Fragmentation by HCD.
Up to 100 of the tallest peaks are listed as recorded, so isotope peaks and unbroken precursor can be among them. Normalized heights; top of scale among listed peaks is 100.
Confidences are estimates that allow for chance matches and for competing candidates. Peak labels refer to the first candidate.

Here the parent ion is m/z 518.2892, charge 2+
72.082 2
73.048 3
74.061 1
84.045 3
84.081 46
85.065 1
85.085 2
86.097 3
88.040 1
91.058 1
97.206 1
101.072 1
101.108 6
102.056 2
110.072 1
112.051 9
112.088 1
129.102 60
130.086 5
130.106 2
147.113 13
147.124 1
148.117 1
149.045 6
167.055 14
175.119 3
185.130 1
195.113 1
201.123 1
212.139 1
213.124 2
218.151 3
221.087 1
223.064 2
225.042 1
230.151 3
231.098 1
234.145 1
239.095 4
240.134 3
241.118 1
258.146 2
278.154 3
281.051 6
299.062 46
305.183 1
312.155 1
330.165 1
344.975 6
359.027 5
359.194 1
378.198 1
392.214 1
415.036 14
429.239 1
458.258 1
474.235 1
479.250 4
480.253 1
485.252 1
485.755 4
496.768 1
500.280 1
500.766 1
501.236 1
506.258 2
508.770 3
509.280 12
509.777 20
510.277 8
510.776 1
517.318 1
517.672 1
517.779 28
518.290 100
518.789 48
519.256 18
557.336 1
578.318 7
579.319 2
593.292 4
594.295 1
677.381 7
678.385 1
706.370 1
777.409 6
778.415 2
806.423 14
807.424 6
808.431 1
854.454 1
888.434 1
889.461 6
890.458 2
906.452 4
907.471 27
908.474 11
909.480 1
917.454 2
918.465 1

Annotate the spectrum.
147.113 y1
218.151 y2
305.183 y3
392.214 y4
479.250 y5
578.318 y6
677.381 y7
806.423 y8
907.471 y9
230.151 b2
359.194 b3
458.258 b4
557.336 b5
889.461 b9
129.102 y1-H2O
130.086 y1-NH3
201.123 y2-NH3
212.139 b2-H2O
213.124 b2-NH3
101.108 a1
509.280 precursor-H2O²⁺
509.777 precursor-NH3²⁺
518.290 precursor²⁺
312.155 TEV-H2O internal
330.165 TEV internal
429.239 TEVV internal
72.082 Imm-V
74.061 Imm-T
84.045 Imm-E-H2O
84.081 Imm-K-NH3
102.056 Imm-E
85.085 Imm-K-NH3 iso1
130.106 y1-H2O iso1
148.117 y1 iso1
480.253 y5 iso1
510.277 precursor-NH3²⁺ iso1
510.776 precursor-NH3²⁺ iso2
518.789 precursor²⁺ iso1
579.319 y6 iso1
678.385 y7 iso1
807.424 y8 iso1
808.431 y8 iso2
890.458 b9 iso1
908.474 y9 iso1
909.480 y9 iso2

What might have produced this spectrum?
#1 KTEVVSSSAK | 99%

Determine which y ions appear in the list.
y1, y2, y3, y4, y5, y6, y7, y8 and y9.

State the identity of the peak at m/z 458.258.
At m/z 458.258: b4, corresponding to the first 4 residues (KTEV), charge 1+.